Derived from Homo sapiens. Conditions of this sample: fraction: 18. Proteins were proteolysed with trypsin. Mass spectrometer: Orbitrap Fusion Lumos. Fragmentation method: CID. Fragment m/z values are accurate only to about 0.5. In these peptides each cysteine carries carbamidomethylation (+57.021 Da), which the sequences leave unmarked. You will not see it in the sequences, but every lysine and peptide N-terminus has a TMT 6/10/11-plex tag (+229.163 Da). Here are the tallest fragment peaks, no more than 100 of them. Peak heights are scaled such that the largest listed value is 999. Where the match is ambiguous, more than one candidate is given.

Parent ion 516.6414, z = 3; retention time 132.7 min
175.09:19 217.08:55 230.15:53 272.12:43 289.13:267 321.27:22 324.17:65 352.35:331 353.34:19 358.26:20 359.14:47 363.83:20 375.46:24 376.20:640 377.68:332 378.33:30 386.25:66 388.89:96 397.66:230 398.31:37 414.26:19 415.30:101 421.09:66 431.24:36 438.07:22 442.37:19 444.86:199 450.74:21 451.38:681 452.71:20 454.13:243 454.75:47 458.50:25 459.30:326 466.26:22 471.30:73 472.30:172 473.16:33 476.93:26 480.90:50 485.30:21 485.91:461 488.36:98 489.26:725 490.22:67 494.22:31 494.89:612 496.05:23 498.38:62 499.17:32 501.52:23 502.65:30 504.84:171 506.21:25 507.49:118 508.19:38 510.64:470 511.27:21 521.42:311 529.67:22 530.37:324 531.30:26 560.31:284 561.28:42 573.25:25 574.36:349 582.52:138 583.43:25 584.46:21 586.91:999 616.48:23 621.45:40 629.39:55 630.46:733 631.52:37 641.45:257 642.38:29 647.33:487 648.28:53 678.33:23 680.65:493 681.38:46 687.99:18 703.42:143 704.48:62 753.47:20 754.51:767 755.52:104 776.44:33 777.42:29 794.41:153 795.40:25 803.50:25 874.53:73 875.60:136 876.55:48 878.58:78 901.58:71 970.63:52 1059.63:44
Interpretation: LLAGGLFSALSNR
P(correct): 99%
Mods: only the fixed ones | Chemical formula: C67[13C]4H119N18[15N]O19 | Theoretical neutral mass: 1546.9034 Da | Precursor mass error: -0.7 ppm | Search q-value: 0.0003 | Organism: Homo sapiens | Order not fixed by the main ion series: L1-G5
Peaks accounted for: 175.09 = y1 | 289.13 = y2 | 324.17 = y6^2+ | 359.14 = y3-NH3 | 376.20 = y3 | 377.68 = b6^2+ | 388.89 = y7-H2O^2+ | 397.66 = y7^2+ | 451.38 = b7^2+ | 454.13 = y8^2+ | 471.30 = y4-H2O | 472.30 = y4-NH3 | 473.16 = y4-NH3 isotope | 485.91 = b8-H2O^2+ | 489.26 = y4 | 490.22 = y4 isotope | 494.89 = b8^2+ | 510.64 = prec-H2O^3+ | 521.42 = b9-H2O^2+ | 530.37 = b9^2+ | 560.31 = y5 | 561.28 = y5 isotope | 586.91 = b10^2+ | 630.46 = b11^2+ | 641.45 = b5 | 642.38 = b5 isotope | 647.33 = y6 | 648.28 = y6 isotope | 754.51 = b6 | 755.52 = b6 isotope | 794.41 = y7 | 795.40 = y7 isotope | 901.58 = b7 | 970.63 = b8-H2O | 1059.63 = b9